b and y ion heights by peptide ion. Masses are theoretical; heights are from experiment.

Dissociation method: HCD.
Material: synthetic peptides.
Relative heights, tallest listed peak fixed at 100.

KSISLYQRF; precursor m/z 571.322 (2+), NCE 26
166.09	3	y1
216.13	22	b2
322.19	6	y2
329.22	21	b3
416.25	8	b4
450.25	11	y3
463.76	2	y7²⁺
488.78	23	b8²⁺
529.33	15	b5
613.31	43	y4
692.40	4	b6
726.39	22	y5
813.43	70	y6
820.46	2	b7
926.51	46	y7
1013.54	100	y8

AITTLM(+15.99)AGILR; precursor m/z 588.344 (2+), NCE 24
175.12	7	y1
185.13	39	b2
286.18	19	b3
288.20	12	y2
338.69	1	y6²⁺
387.22	9	b4
395.24	13	y7²⁺
401.29	6	y3
445.76	9	y8²⁺
458.31	21	y4
496.28	100	y9²⁺
500.31	6	b5
529.35	26	y5
552.83	6	y10²⁺
647.34	5	b6
676.38	59	y6
718.38	4	b7
775.40	3	b8
789.47	37	y7
888.49	3	b9
890.51	41	y8
991.56	85	y9
1001.57	2	b10

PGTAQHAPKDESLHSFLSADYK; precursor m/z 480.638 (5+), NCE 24
147.11	44	y1
155.08	11	b2
256.13	6	b3
292.14	6	y5²⁺
296.65	24	b6²⁺
310.18	100	y2
332.16	21	b7²⁺
335.17	7	b10³⁺
422.22	14	y7²⁺
425.20	19	y3
444.74	7	b9²⁺
455.22	16	b5
490.58	38	b14³⁺
496.24	25	y4
504.57	9	y13³⁺
519.59	90	b15³⁺
534.26	11	y9²⁺
568.61	37	b16³⁺
579.62	15	y15³⁺
583.27	72	y5
603.30	13	y16³⁺
606.30	28	b17³⁺
634.32	12	y11²⁺
635.31	35	b18³⁺
666.83	12	b13²⁺
696.36	37	y6
697.34	18	b20³⁺
715.35	9	y19³⁺
735.36	13	b14²⁺
756.35	10	y13²⁺
843.42	9	y7

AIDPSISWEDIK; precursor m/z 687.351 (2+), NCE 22
147.11	5	y1
185.13	50	b2
260.20	10	y2
300.16	64	b3
375.22	3	y3
389.19	1	y6²⁺
397.21	2	b4
484.24	3	b5
489.25	1	y8²⁺
504.27	3	y4
537.78	100	y9²⁺
595.29	76	y10²⁺
597.32	7	b6
651.83	1	y11²⁺
684.36	2	b7
690.35	5	y5
777.38	20	y6
870.44	1	b8
890.46	4	y7
977.49	4	y8
999.48	1	b9
1074.55	40	y9
1114.51	2	b10
1189.57	34	y10
1227.59	1	b11
1302.66	1	y11

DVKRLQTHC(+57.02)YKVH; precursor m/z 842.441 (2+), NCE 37
156.08	100	y1
255.15	27	y2
383.24	8	y3
489.78	14	b8²⁺
499.30	4	b4
546.30	4	y4
569.79	27	b9²⁺
651.32	17	b10²⁺
715.37	26	b11²⁺
740.44	6	b6
764.91	17	b12²⁺
978.55	16	b8

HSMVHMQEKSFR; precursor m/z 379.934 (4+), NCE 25
175.12	14	y1
205.11	9	y3²⁺
225.10	12	b2
269.16	4	y4²⁺
296.64	29	b5²⁺
309.16	1	y7³⁺
322.19	26	y2
333.68	1	y5²⁺
354.84	20	y8³⁺
356.14	17	b3
362.16	9	b6²⁺
370.17	2	b9³⁺
387.87	4	y9³⁺
397.71	4	y6²⁺
399.18	4	b10³⁺
409.22	100	y3
426.19	31	b7²⁺
431.55	3	y10³⁺
448.21	1	b11³⁺
455.21	36	b4
460.56	19	y11³⁺
463.23	49	y7²⁺
490.71	25	b8²⁺
531.76	35	y8²⁺
537.31	10	y4
554.75	6	b9²⁺
581.30	13	y9²⁺
592.27	11	b5
598.27	1	b10²⁺
646.82	1	y10²⁺
666.36	10	y5
723.31	4	b6
794.42	5	y6
851.37	1	b7
925.46	3	y7
980.41	1	b8